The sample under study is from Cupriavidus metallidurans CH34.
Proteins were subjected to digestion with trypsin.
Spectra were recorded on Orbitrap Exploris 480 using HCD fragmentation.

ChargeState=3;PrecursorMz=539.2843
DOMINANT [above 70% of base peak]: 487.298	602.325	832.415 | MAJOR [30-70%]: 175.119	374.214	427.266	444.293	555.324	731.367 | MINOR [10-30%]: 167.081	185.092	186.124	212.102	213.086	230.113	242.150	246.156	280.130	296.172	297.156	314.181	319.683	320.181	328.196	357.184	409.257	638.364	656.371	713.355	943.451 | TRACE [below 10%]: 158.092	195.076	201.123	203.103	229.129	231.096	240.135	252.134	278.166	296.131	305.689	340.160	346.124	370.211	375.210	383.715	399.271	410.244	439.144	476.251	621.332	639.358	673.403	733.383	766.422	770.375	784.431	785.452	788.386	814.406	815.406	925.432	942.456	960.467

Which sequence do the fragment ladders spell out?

Converting the precursor at m/z 539.2843 (3+) to neutral mass gives 1614.831 Da.

We read the y series from the C-terminus, starting from water plus a proton (19.018):
y1 175.119: +156.101 = R
y2 246.156: +71.037 = A
y3 374.214: +128.058 = Q
y4 487.298: +113.084 = L/I
y5 602.325: +115.027 = D
y6 731.367: +129.042 = E
y7 832.415: +101.048 = T
y8 960.467: +128.052 = Q
Spacing between the final y ion and MH+: 655.37 = a gap (residues unknown)

b ions: N-terminus first, starting mass one proton (1.007):
b1 186.124: +185.117 = K with the terminal +57.02
b2 314.181: +128.057 = Q
b3 427.266: +113.085 = L/I
b4 555.324: +128.058 = Q
b5 656.371: +101.047 = T
b6 784.431: +128.060 = Q

So the match is [+57.0215]-KQLQTQTEDLQAR, and its mass works out to 1614.833 Da. The steps do not tell L from I, so the letters chosen there are not shown by the ladders.

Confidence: 85%
Lower-ranked matches: K[+57.0215]QLQTQTEDLQAR (confidence 5%)
Assigned peaks (top candidate): 832.415 y_7 | 602.325 y_5 | 487.298 y_4 | 731.367 y_6 | 427.266 b_3 | 374.214 y_3 | 175.119 y_1 | 555.324 b_4 | 319.683 b_5-H2O²⁺ | 246.156 y_2 | 638.364 b_5-H2O | 943.451 y_8-NH3 | 314.181 b_2 | 212.102 internal QT-H2O | 242.150 internal QL | 656.371 b_5 | 713.355 y_6-H2O | 409.257 b_3-H2O | 297.156 b_2-NH3 | 357.184 y_3-NH3 | 230.113 internal QT | 213.086 internal TE-H2O | 296.172 b_2-H2O | 186.124 b_1 | 346.124 internal TED | 203.103 internal TE-CO | 942.456 y_8-H2O | 784.431 b_6 | 960.467 y_8 | 158.092 y_1-NH3 | 278.166 b_4²⁺ | 229.129 y_2-NH3 | 815.406 y_7-H2O iso1 | 814.406 y_7-H2O | 399.271 a_3 | 231.096 internal TE | 766.422 b_6-H2O | 383.715 b_6-H2O²⁺